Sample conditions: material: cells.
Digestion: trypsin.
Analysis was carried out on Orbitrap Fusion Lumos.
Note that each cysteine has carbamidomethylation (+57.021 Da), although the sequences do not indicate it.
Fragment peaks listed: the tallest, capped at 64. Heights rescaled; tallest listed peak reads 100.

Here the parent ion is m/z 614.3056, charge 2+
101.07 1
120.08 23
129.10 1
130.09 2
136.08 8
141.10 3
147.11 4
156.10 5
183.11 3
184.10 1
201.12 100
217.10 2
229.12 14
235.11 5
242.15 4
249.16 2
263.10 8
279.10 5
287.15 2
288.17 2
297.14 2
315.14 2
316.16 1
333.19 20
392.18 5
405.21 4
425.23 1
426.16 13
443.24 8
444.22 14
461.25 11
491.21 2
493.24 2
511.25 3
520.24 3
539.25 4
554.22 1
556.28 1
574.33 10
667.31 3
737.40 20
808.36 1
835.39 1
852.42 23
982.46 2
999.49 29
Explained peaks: 147.11 = y1 +K, 333.19 = y2 +W, 461.25 = y3 +Q, 574.33 = y4 +I, 737.40 = y5 +Y, 852.42 = y6 +D, 999.49 = y7 +F, 229.12 = b2 +DI, 491.21 = b4 +FD, 129.10 = y1-H2O, 130.09 = y1-NH3, 316.16 = y2-NH3, 443.24 = y3-H2O, 444.22 = y3-NH3, 835.39 = y6-NH3, 982.46 = y7-NH3, 201.12 = a2, 235.11 = int FD-CO, 242.15 = int IQ, 263.10 = int FD, 279.10 = int DY, 287.15 = int QW-CO, 315.14 = int QW, 392.18 = int DYI, 405.21 = int YIQ, 426.16 = int FDY, 520.24 = int DYIQ, 539.25 = int IFDY, 101.07 = imm. Q, 120.08 = imm. F, 136.08 = imm. Y
Proposed sequence: DIFDYIQWK 99%
Modifications: none
Elemental formula: C60H82N12O16
Theoretical neutral mass: 1226.5972 Da
Precursor mass error: -0.4 ppm
Explained intensity: 91%
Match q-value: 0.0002
Measured neutral mass: 1226.597 Da
Residues whose order the peaks leave open: D1-I2